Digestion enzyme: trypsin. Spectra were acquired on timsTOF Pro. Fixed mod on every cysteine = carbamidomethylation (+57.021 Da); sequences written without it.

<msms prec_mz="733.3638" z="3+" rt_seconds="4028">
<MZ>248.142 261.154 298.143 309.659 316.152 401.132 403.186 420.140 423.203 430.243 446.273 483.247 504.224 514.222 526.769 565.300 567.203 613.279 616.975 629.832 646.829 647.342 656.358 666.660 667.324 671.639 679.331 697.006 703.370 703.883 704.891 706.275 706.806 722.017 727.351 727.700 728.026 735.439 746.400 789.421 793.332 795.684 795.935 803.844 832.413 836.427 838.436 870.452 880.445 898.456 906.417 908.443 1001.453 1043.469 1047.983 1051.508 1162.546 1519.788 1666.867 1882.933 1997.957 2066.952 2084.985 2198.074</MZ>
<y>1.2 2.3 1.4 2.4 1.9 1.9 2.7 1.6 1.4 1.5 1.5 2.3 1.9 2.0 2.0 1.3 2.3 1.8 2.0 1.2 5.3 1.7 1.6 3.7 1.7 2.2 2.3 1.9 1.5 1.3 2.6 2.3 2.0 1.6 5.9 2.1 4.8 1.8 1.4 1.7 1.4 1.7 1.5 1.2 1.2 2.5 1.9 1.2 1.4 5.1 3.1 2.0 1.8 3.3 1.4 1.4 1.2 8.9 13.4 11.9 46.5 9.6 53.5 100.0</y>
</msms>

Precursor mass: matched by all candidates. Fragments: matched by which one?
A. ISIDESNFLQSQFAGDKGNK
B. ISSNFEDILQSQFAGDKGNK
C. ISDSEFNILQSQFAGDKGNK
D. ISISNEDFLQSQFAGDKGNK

C, ISDSEFNILQSQFAGDKGNK.

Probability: 99%
Annotated peaks:
mz,ion
261.154,y2
446.273,y4
309.659,y6^2+
836.427,y8
1051.508,y10
646.829,y12^2+
703.370,y13^2+
1519.788,y14
1666.867,y15
898.456,y16^2+
1882.933,y17
1997.957,y18
666.660,y18^3+
2084.985,y19
316.152,b3
403.186,b4
793.332,b7
906.417,b8
1162.546,y11-NH3
2066.952,y19-H2O
298.143,b3-H2O
514.222,b5-H2O
727.351,p-H2O^3+
727.700,p-NH3^3+
2198.074,p